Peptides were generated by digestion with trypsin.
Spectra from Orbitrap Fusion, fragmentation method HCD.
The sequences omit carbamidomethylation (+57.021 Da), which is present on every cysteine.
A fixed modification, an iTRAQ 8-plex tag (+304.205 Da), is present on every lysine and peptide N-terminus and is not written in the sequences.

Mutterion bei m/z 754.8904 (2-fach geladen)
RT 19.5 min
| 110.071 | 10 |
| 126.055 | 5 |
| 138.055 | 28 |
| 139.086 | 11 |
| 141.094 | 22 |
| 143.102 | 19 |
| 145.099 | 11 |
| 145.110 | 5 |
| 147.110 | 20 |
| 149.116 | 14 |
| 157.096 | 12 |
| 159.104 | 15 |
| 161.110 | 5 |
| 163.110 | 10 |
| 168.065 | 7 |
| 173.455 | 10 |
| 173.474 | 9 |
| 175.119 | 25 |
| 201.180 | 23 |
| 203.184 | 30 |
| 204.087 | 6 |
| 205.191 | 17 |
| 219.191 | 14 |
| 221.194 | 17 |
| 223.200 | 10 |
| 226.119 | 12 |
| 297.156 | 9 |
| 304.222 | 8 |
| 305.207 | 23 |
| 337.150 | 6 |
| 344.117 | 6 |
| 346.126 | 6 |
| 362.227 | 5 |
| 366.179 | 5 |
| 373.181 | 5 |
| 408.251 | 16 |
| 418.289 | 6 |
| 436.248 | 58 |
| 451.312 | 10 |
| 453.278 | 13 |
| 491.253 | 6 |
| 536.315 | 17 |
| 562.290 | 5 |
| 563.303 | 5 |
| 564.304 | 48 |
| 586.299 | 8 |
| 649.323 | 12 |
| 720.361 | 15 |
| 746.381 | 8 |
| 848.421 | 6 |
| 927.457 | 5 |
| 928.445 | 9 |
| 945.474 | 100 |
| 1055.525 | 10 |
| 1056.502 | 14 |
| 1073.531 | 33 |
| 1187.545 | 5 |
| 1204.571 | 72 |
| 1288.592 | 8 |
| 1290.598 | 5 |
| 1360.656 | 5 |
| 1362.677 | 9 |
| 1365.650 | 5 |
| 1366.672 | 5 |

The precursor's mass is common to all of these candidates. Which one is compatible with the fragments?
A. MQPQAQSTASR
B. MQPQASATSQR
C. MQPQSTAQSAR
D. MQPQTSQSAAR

Candidate B.

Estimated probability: 0.99
Peaks accounted for: 175.119 = y1 | 226.119 = int. QP | 297.156 = int. PQA | 373.181 = y3-17 | 408.251 = a1 | 436.248 = b1 | 491.253 = y4 | 536.315 = a2 | 562.290 = y5 | 564.304 = b2 | 649.323 = y6 | 720.361 = y7 | 746.381 = prec-17^2 | 848.421 = y8 | 927.457 = y9-18 | 928.445 = y9-17 | 945.474 = y9 | 1055.525 = y10-18 | 1056.502 = y10-17 | 1073.531 = y10